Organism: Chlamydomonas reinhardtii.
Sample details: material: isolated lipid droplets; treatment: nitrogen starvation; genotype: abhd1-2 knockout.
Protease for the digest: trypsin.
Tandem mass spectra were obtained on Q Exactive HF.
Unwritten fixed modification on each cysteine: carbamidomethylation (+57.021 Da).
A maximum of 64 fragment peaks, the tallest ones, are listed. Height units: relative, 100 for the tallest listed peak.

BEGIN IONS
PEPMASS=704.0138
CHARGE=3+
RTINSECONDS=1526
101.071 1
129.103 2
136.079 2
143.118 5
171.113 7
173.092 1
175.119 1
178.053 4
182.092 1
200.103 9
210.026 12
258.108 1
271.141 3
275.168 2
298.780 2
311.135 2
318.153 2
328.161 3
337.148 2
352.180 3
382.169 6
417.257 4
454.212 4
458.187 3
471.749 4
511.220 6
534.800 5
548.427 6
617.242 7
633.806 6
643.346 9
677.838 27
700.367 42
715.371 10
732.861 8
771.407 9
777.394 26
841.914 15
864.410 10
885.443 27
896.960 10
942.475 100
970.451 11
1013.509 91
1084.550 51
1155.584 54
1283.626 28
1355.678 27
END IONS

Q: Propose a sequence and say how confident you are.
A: VAEEQAQAQAAAGGGAGPEGGRK
Confidence: high

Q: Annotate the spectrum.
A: 101.071 (Imm-Q), 129.103 (y(1)-H2O), 143.118 (a(2)), 171.113 (b(2)), 200.103 (int. QA), 258.108 (int. EQ), 271.141 (int. AQA), 328.161 (int. QAQ), 417.257 (y(4)), 458.187 (int. AEEQ), 471.749 (y(11)++), 633.806 (y(15)-NH3++), 643.346 (y(6)), 677.838 (y(16)++), 700.367 (y(7)), 732.861 (y(17)-H2O++), 771.407 (y(8)), 777.394 (y(18)++), 885.443 (y(10)), 942.475 (y(11)), 970.451 (y(21)++), 1013.509 (y(12)), 1084.550 (y(13)), 1155.584 (y(14)), 1283.626 (y(15))

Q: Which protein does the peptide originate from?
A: Putative sphingomylinase (SM, Q0ZAI8), residues 502 to 524.